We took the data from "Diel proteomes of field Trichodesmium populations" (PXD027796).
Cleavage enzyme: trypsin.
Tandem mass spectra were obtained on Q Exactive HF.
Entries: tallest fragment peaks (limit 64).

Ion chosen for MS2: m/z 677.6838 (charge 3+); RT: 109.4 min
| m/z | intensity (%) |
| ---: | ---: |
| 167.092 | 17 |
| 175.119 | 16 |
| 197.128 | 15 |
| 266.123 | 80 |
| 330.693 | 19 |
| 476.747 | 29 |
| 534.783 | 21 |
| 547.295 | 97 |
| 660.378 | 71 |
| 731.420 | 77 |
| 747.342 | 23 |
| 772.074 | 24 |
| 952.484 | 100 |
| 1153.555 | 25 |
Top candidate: (cam)-HAPAILAFSNPSTNSYKR
ID confidence: 0.25
Could also be: H(cam)APAILAFSNPSTNSYKR (prob. 0.10)
Labelled peaks (first sequence): [(175.119, "y1"), (952.484, "y8"), (476.747, "y8^2"), (1153.555, "y10"), (266.123, "b2"), (547.295, "b5"), (660.378, "b6"), (330.693, "b6^2"), (731.420, "b7"), (167.092, "a1")]